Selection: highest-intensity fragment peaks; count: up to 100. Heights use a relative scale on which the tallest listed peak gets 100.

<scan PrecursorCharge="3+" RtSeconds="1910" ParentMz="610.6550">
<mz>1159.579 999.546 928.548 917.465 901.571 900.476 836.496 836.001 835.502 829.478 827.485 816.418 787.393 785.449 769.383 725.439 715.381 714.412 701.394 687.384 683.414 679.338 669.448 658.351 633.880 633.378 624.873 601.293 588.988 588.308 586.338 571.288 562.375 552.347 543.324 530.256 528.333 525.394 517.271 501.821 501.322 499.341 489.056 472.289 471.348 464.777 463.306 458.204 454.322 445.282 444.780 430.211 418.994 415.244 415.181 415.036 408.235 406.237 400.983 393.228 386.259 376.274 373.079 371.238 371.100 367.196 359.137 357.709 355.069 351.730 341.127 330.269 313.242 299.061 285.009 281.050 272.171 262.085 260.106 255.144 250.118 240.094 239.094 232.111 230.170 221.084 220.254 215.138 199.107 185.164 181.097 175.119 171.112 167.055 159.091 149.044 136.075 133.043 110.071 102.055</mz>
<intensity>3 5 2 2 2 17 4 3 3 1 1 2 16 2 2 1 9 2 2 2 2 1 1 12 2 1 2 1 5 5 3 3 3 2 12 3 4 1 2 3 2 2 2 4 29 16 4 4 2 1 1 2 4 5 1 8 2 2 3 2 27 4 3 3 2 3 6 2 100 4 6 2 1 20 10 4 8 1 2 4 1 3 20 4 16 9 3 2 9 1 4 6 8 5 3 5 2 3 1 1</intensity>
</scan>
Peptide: (+229.16)-ELGGEPTTDLADQVR - fairly high, 90%
Modifications: a TMT 6/10/11-plex tag on the N-terminus
Chemical formula: C74[13C]4H129N20[15N]O29
Share of listed intensity explained: 9%
Bonds covered: 8 of 14
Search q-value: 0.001
From protein: Bacterioferritin (DQK91_16975, A0A6P1ZEG7)
Position in protein: 67-81
Order taken from the database: E1-G4, P6-T7, D12-V14
Annotation: 102.055 -> imm(E), 175.119 -> y1, 230.170 -> intact tag, 501.322 -> a3, 517.271 -> y4, 586.338 -> b4, 588.308 -> y5, 687.384 -> a5, 701.394 -> y6, 715.381 -> b5, 816.418 -> y7, 917.465 -> y8

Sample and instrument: This sample is of Oceanidesulfovibrio marinus origin. Sample conditions: run type: fraction series; strain: CS1; material: cells. Digest: trypsin. MS/MS on Q Exactive Plus, fragmentation by HCD.